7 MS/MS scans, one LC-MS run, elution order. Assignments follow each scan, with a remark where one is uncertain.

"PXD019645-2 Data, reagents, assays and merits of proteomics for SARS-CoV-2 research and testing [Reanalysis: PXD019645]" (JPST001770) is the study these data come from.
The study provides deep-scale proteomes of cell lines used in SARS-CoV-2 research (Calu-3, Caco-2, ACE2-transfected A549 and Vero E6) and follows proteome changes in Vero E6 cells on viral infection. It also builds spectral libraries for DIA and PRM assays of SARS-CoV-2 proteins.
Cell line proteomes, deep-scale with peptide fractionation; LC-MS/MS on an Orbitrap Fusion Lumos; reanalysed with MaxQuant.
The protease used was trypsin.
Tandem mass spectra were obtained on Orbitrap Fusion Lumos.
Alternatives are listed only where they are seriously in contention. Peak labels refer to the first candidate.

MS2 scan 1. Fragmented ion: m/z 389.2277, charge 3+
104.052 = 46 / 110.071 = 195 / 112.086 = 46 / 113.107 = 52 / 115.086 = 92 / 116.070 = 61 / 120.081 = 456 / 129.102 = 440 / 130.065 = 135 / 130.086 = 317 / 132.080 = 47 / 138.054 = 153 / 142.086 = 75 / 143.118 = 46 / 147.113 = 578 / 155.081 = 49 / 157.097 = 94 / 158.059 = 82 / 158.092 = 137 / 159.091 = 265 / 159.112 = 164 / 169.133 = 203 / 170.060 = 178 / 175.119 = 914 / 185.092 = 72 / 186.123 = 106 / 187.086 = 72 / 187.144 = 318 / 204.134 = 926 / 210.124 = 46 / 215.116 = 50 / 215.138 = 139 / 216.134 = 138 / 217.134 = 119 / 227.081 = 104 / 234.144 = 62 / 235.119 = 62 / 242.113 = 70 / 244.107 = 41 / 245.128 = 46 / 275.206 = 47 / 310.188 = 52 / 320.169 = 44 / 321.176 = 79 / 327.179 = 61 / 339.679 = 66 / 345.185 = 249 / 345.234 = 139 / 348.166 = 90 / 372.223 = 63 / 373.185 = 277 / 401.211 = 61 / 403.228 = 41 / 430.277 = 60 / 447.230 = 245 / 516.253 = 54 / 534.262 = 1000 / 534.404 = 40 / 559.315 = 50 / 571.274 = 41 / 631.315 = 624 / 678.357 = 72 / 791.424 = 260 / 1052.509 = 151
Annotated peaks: no assignments
Call: not identified
Neutral mass: 1164.661 Da

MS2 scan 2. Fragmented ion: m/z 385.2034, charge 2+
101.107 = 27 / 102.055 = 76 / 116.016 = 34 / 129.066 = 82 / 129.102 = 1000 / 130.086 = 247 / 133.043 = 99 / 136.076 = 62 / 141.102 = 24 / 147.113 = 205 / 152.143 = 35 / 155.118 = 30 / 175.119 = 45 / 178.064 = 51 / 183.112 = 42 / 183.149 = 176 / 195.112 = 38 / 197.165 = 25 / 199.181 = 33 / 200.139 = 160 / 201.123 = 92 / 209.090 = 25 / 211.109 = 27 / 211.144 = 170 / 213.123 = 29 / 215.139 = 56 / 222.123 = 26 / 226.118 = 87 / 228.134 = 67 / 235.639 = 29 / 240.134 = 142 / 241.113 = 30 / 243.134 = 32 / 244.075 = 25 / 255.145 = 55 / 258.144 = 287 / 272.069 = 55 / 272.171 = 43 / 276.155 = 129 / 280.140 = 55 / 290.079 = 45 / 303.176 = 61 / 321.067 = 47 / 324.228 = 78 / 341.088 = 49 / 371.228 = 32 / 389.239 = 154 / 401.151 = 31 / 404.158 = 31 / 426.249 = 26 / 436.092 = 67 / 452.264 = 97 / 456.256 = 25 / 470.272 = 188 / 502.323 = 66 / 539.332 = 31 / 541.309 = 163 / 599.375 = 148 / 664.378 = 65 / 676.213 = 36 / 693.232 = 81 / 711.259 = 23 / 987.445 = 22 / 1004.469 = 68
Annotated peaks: no assignments
Call: not identified
Neutral mass: 768.392 Da

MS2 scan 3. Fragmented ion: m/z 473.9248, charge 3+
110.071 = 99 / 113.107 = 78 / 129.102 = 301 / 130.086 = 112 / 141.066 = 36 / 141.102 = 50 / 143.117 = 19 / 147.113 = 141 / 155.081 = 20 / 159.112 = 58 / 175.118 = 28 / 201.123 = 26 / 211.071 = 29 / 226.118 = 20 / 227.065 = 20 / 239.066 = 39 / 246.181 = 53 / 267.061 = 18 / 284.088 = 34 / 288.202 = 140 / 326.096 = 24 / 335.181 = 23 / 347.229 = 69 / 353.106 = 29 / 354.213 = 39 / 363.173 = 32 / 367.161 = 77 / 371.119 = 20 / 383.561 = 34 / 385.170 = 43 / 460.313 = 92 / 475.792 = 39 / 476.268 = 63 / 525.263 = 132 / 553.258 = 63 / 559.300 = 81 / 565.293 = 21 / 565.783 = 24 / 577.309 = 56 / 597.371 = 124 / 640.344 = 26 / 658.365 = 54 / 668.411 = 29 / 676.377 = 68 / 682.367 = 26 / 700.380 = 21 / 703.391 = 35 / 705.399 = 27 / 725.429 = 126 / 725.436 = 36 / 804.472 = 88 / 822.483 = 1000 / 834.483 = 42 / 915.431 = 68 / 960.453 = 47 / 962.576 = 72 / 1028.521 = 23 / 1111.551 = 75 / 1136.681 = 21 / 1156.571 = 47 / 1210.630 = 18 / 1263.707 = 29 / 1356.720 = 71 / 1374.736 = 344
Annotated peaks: no assignments
Call: unknown
Neutral mass: 1418.753 Da

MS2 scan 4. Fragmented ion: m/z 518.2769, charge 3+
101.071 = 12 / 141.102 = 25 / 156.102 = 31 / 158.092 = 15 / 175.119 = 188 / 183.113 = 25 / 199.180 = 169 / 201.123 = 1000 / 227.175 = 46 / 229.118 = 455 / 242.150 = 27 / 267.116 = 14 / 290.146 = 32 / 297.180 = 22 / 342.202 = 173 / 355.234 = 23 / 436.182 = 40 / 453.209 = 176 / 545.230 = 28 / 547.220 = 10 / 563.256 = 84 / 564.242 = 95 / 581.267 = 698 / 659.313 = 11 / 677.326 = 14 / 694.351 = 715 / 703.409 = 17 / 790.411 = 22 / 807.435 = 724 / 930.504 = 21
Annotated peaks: no assignments
Call: no confident match
Neutral mass: 1551.809 Da

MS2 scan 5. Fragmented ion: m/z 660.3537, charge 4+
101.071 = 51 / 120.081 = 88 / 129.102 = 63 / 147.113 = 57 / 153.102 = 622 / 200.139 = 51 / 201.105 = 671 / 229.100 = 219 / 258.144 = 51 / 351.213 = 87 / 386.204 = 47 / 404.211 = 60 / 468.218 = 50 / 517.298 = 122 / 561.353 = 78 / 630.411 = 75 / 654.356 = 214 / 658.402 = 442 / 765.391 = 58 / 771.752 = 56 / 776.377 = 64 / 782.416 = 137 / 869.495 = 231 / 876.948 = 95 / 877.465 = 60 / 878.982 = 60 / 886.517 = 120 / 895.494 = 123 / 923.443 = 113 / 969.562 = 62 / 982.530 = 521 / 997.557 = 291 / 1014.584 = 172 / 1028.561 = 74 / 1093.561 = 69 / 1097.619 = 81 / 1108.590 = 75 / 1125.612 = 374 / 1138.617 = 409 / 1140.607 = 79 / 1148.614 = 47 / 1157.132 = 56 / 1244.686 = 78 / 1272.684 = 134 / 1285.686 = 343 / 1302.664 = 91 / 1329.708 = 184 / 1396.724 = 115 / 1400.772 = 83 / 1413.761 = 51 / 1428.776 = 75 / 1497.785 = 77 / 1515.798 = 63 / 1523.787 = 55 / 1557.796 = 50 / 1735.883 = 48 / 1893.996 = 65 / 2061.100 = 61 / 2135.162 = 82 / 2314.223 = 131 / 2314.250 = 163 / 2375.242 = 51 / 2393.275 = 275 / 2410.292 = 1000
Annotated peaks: no assignments
Call: no confident match
Neutral mass: 2637.386 Da

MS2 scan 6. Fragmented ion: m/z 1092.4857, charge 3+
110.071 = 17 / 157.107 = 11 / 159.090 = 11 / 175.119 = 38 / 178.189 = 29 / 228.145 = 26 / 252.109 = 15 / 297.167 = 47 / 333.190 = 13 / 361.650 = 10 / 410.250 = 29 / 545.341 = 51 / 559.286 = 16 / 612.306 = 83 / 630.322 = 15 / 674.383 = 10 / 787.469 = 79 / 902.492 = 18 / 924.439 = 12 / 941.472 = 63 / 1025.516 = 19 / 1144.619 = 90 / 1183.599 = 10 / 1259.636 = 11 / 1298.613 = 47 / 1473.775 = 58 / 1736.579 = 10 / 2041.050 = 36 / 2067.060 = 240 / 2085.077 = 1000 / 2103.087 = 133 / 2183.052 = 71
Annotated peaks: no assignments
Call: unassigned
Neutral mass: 3274.435 Da

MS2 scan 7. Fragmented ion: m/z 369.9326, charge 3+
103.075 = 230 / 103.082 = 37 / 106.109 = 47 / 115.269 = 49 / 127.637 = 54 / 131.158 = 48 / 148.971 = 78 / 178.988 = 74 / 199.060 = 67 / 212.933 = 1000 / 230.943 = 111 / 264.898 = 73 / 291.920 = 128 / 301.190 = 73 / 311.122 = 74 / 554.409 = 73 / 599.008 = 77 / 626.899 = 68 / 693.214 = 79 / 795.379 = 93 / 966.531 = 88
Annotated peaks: no assignments
Call: no peptide assigned
Neutral mass: 1106.776 Da